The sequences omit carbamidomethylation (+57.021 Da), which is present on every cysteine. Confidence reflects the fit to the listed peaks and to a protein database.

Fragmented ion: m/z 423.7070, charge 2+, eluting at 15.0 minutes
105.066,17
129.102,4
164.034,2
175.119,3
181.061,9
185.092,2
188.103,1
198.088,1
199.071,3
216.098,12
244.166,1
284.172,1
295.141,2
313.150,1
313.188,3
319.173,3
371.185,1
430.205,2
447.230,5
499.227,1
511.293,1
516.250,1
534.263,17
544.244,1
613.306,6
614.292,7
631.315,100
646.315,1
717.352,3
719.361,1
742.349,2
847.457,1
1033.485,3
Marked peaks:
| m/z | ion |
|---|---|
| 175.119 | y1+ +R |
| 319.173 | y3+ +GS |
| 447.230 | y4+ +Q |
| 534.263 | y5+ +S |
| 631.315 | y6+ +P |
| 216.098 | b2+ +SQ |
| 313.150 | b3+ +P |
| 430.205 | y4-NH3+ |
| 516.250 | y5-H2O+ |
| 613.306 | y6-H2O+ |
| 614.292 | y6-NH3+ |
| 742.349 | y7-NH3+ |
| 371.185 | y7-H2O++ |
| 198.088 | b2-H2O+ |
| 199.071 | b2-NH3+ |
| 295.141 | b3-H2O+ |
| 188.103 | a2+ |
| 185.092 | int(PS) |
Candidates:
  SQPSQGSR (99%)
Modified residues: none; Theoretical neutral mass: 845.3991 Da; Mass error: +0.4 ppm; Backbone bonds with an ion: 5 of 7; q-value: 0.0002; Measured neutral mass: 845.399 Da; Order taken from the database: S1-Q2, G6-S7

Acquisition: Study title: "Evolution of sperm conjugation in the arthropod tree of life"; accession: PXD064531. Recorded for this sample: organism: Cuerna striata; material: spermatostyles (pooled from several males); extract: SDS-PAGE gel slice, in-gel tryptic digest; fraction: gel slice 2. Proteolysis was carried out with trypsin. Measurements were performed with Orbitrap Fusion Lumos as the instrument.